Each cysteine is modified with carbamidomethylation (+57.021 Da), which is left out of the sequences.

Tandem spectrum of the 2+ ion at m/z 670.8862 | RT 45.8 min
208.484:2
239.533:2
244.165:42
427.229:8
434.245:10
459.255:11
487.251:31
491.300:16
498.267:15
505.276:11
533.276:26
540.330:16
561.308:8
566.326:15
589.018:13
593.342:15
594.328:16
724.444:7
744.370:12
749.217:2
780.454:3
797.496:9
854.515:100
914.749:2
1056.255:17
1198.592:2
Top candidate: [-17.0265]-QVYLGQAGLLAPK, probability 90%
Mods: cyclisation to pyroglutamate on the N-terminus
Precursor mass error: +5.9 ppm
Backbone bonds with an ion: 3 of 12
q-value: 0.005
Protein: 3-hydroxyisobutyrate dehydrogenase (CHLRE_14g630859v5, A0A2K3CYQ5)
Protein positions: 143-155
Order not fixed by the main ion series: Q1-L4, Q6-A11, P12-K13
Annotated peaks: 244.165 -> y2+, 487.251 -> b4+, 780.454 -> y8-NH3+, 797.496 -> y8+, 854.515 -> y9+

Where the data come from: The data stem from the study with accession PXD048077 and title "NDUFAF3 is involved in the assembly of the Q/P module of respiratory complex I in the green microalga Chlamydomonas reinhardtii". Sample species: Chlamydomonas reinhardtii. The sample: material: purified mitochondria; extract: immunoprecipitation eluate. Digestion: trypsin. Analysis was carried out on Q Exactive.